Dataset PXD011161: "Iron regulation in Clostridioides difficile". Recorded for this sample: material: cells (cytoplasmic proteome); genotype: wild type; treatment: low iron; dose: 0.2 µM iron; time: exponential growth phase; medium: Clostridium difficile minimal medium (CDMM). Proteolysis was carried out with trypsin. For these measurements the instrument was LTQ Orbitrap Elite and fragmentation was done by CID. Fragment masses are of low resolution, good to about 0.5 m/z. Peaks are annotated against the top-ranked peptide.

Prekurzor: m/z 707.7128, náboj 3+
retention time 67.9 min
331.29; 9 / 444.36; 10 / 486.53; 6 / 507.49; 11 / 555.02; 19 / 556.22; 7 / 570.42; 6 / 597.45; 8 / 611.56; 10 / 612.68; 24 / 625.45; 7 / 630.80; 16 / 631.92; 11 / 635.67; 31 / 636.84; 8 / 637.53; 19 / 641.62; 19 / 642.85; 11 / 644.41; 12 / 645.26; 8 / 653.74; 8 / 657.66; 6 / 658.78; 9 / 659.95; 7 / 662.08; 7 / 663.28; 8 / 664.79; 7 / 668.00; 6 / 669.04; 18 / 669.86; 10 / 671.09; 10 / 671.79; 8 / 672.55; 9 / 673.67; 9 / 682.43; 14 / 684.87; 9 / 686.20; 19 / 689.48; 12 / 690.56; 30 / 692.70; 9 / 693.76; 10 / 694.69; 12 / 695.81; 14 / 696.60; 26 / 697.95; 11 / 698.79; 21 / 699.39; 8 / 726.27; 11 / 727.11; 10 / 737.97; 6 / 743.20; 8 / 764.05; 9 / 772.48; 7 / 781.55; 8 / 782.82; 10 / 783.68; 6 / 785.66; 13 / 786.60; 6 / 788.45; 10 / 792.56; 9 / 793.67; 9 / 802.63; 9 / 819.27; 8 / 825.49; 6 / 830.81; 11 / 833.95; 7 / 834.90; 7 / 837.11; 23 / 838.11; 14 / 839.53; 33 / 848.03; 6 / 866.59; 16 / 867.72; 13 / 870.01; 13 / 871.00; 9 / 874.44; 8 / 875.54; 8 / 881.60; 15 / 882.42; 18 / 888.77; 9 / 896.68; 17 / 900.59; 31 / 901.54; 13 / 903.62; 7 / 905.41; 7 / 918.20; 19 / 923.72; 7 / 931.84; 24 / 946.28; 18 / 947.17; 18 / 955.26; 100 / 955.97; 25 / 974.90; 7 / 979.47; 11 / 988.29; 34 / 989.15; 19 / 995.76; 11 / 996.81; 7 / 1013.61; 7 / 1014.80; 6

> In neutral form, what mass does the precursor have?
2120.117 Da, where the mass equals 3 times (m/z − 1.00728).

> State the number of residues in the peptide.
It has 19 residues.

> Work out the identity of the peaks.
y3 (331.29), y4 (444.36), y9 2+ (507.49), b10 2+ (555.02), b11 2+ (611.56), b12 2+ (669.04), b14 2+ (782.82), y7 (785.66), y7 iso1 (786.60), y14 2+ (802.63), b15 2+ (839.53), y16 2+ (881.60), y8 (900.59), y8 iso1 (901.54), b8-NH3 (905.41), y17 2+ (955.26), b18 2+ (988.29), y9 (1013.61)

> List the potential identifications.
LVFSAM[+15.9949]KEADIDNNILALK 99%

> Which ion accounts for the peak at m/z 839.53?
The signal at m/z 839.53 is annotated b15 2+: the first 15 residues (LVFSAMKEADIDNNI), charge 2+.

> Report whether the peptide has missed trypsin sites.
1 left uncut: after K7.

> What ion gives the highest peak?
It is y17 2+ at m/z 955.26: the last 17 residues (FSAMKEADIDNNILALK), charge 2+.